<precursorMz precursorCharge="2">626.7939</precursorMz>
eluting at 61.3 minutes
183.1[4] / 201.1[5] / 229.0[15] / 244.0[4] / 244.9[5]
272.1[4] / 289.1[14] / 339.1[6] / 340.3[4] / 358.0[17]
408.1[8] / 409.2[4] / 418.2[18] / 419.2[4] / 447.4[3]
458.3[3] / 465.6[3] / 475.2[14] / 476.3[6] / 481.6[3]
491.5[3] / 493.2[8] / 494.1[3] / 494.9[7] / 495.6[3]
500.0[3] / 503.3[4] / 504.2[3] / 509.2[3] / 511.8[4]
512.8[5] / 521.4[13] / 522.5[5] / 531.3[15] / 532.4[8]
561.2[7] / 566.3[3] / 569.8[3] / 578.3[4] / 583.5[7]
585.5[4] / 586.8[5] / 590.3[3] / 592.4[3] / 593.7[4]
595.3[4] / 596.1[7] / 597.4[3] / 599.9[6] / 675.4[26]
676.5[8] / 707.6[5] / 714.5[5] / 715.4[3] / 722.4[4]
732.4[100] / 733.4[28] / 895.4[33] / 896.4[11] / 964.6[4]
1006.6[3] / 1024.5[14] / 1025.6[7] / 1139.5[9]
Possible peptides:
  IDEYGGSLENR: 0.99
Mods: none
Chemical formula: C52H81N15O21
Monoisotopic mass: 1251.5731 Da
Error: +0.1 ppm
Bond coverage: 8 of 10
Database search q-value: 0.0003
Order not fixed by the main ion series: G6-S7, N10-R11
Ions assigned:
| m/z | ion |
|---|---|
| 201.1 | a(2) |
| 229.0 | b(2) |
| 272.1 | y(2)-NH3 |
| 289.1 | y(2) |
| 358.0 | b(3) |
| 418.2 | y(3) |
| 419.2 | y(3) 13C |
| 493.2 | a(4) |
| 503.3 | b(4)-H2O |
| 512.8 | y(9)²⁺ |
| 521.4 | b(4) |
| 522.5 | b(4) 13C |
| 531.3 | y(4) |
| 578.3 | b(5) |
| 675.4 | y(6) |
| 676.5 | y(6) 13C |
| 722.4 | b(7) |
| 732.4 | y(7) |
| 733.4 | y(7) 13C |
| 895.4 | y(8) |
| 896.4 | y(8) 13C |
| 1024.5 | y(9) |
| 1025.6 | y(9) 13C |
| 1139.5 | y(10) |

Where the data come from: Species in the dataset: Triticum aestivum and [Pennisetum] glaucum subsp. monodii. Sample details: extract: total protein, SDS-PAGE pre-fractionated, in-gel tryptic digest. Digest: trypsin. How were the spectra acquired? On LTQ Orbitrap Elite, using CID. Fragment tolerance: 0.5 m/z.